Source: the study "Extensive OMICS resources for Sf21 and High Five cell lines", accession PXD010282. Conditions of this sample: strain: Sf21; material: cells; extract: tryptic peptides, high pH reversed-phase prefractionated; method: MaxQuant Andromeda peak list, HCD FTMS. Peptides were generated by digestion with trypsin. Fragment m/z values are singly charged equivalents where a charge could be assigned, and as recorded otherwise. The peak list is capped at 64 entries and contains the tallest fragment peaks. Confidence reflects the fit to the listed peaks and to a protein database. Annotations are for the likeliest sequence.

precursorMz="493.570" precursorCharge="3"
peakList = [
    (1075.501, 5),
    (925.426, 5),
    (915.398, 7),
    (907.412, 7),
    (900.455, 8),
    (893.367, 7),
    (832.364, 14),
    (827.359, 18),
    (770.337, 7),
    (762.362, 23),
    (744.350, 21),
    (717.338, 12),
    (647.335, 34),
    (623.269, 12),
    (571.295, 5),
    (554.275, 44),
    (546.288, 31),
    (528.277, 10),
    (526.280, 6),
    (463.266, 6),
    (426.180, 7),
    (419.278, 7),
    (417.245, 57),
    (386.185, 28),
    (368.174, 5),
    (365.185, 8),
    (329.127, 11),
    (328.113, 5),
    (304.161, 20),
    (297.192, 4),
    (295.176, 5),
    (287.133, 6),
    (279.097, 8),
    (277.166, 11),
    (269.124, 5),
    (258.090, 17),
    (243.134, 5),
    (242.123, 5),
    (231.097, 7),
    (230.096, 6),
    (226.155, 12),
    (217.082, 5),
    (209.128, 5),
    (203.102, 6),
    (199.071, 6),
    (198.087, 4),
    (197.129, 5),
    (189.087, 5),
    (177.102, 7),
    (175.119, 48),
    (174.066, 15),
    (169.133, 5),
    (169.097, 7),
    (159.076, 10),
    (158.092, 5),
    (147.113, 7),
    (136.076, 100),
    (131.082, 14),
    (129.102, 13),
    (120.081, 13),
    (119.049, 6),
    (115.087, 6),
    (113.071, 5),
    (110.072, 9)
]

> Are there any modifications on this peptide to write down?
Yes. Modification entry: carbamidomethylation on C3.

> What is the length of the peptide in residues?
Length: 12 residues.

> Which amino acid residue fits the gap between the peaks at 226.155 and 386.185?
Difference 160.030, in line with cysteine (C) with carbamidomethylation (residue mass 160.031).

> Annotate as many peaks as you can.
- 175.119: y1 +R
- 304.161: y2 +E
- 417.245: y3 +L
- 209.128: y3++
- 546.288: y4 +E
- 647.335: y5 +T
- 762.362: y6 +D
- 925.426: y7 +Y
- 226.155: b2 +KP
- 386.185: b3 +C(cam)
- 242.123: b4++ +P
- 554.275: b5 +A
- 717.338: b6 +Y
- 832.364: b7 +D
- 158.092: y1-NH3
- 287.133: y2-NH3
- 528.277: y4-H2O
- 744.350: y6-H2O
- 907.412: y7-H2O
- 1075.501: y9-H2O
- 368.174: b3-H2O
- 269.124: b5-NH3++
- 915.398: b8-H2O
- 526.280: a5
- 169.097: internal PA
- 189.087: internal DT-CO
- 199.071: internal DT-H2O
- 203.102: internal TE-CO
- 217.082: internal DT
- 230.096: internal PC(cam)-CO
- 231.097: internal TE
- 243.134: internal EL
- 258.090: internal PC(cam)
- 279.097: internal YD
- 329.127: internal C(cam)PA
- 426.180: internal PC(cam)PA
- 136.076: imm. Y

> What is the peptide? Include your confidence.
KPC(cam)PAYDTELER
Conf.: almost certain